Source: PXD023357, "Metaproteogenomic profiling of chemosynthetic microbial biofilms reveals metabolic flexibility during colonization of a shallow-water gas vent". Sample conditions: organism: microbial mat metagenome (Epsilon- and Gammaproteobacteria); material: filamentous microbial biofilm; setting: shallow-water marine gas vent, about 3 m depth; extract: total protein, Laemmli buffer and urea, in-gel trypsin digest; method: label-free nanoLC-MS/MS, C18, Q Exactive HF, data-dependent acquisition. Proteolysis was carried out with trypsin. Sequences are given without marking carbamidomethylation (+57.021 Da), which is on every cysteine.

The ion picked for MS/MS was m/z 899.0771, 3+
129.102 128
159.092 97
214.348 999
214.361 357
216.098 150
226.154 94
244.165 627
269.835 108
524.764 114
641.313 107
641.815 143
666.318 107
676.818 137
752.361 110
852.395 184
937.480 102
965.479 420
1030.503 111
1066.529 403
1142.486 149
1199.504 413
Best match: RPPEGEWLTNTSQGGSMDYMDVPK, 0.90
Modifications: none
Formula: C115H175N31O40S2
Theoretical neutral mass: 2694.2054 Da
Mass error: +1.5 ppm
Intensity explained: 66%
Neutral mass: 2694.209 Da
Order taken from the database: R1-E6, N10-T11, S12-Q13, G15-D18, Y19-V22, P23-K24
Matched peaks: 129.102 -> y1-H2O; 159.092 -> immonium W; 216.098 -> internal TN; 226.154 -> y2-H2O; 244.165 -> y2; 524.764 -> b9-H2O++; 641.313 -> b11++; 641.815 -> b11++ iso1; 666.318 -> b6; 752.361 -> y6; 852.395 -> b7; 937.480 -> a8; 965.479 -> b8; 1066.529 -> b9; 1142.486 -> y10; 1199.504 -> y11